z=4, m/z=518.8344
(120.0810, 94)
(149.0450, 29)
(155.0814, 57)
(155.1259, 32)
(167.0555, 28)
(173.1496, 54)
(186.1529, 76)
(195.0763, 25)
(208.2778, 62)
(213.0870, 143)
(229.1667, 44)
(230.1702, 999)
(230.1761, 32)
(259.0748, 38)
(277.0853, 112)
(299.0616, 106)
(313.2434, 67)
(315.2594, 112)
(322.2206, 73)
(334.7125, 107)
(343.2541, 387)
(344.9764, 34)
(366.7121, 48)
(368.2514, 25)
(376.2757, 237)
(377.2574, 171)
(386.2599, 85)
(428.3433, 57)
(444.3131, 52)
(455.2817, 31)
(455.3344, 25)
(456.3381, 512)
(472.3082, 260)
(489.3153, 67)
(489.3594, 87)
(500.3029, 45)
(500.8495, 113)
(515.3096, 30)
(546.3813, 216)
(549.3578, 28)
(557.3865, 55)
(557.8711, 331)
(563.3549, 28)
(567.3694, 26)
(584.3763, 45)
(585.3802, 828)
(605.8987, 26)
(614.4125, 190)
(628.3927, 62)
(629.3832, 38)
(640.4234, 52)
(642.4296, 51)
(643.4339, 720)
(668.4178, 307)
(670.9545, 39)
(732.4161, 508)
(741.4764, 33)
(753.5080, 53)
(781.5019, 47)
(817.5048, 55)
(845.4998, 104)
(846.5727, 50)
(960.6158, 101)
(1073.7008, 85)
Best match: [TMT6plex]-LLEM[Oxidation]ILNK[TMT6plex]PGLK[TMT6plex] (confidence 99%)
Mods: a TMT 6/10/11-plex tag on the N-terminus, oxidation on M4, a TMT 6/10/11-plex tag on K8 and a TMT 6/10/11-plex tag on K12
Elemental formula: C87[13C]12H173N18[15N]3O23S
Matched intensity: 76%
Backbone bonds with an ion: 11 of 11
Protein: Aldo-keto reductase family 1 member C2 (AKR1C2, P52895)
Protein positions: 172-183
Organism: Homo sapiens
Peak annotations: 376.28 = y1 +K[TMT6plex] | 489.36 = y2 +L | 546.38 = y3 +G | 643.43 = y4 +P | 322.22 = y4 2+ | 500.85 = y5 2+ +K[TMT6plex] | 557.87 = y6 2+ +N | 614.41 = y7 2+ +L | 670.95 = y8 2+ +I | 343.25 = b1 +[TMT6plex]-L | 456.34 = b2 +L | 585.38 = b3 +E | 732.42 = b4 +M[Oxidation] | 845.50 = b5 +I | 549.36 = y6-NH3 2+ | 605.90 = y7-NH3 2+ | 567.37 = b3-H2O | 668.42 = b4-CH4SO | 781.50 = b5-CH4SO | 315.26 = a1 | 428.34 = a2 | 557.39 = a3 | 817.50 = a5 | 155.08 = PG internal | 259.07 = EM[Oxidation]-H2O internal | 277.09 = EM[Oxidation] internal | 444.31 = NK[TMT6plex]-CO internal | 472.31 = NK[TMT6plex] internal | 230.17 = whole tag

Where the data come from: Material from Homo sapiens was analysed. Methanol/chloroform precipitation, urea lysis, LysC/trypsin digestion, C18 SepPak desalting, TMT labelling, pooling, high-pH reversed-phase fractionation (8 fractions); Q Exactive HF. Experimental condition: run type: fraction series; material: cells; fraction: 8. Peptides were generated by digestion with trypsin. These are HCD spectra acquired on Q Exactive HF.